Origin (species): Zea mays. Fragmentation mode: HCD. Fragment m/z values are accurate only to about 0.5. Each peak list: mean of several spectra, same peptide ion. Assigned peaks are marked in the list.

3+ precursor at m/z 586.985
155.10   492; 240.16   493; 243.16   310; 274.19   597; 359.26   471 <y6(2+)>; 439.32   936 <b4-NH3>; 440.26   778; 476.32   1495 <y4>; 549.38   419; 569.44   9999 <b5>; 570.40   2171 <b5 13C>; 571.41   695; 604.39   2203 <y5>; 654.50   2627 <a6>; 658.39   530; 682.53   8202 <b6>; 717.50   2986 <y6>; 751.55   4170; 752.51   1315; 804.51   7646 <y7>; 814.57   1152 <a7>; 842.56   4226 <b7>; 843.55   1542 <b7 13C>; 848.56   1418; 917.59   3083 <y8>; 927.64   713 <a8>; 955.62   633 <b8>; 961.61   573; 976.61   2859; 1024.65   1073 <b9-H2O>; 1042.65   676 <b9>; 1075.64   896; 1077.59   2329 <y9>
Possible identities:
1. RLADLLC[Carbamidomethyl]LSLQEAEK 0.99
Modified residues: carbamidomethylation on C7
Elemental formula: C75H131N21O25S
Residues the ladder does not order: R1-L5, E12-K15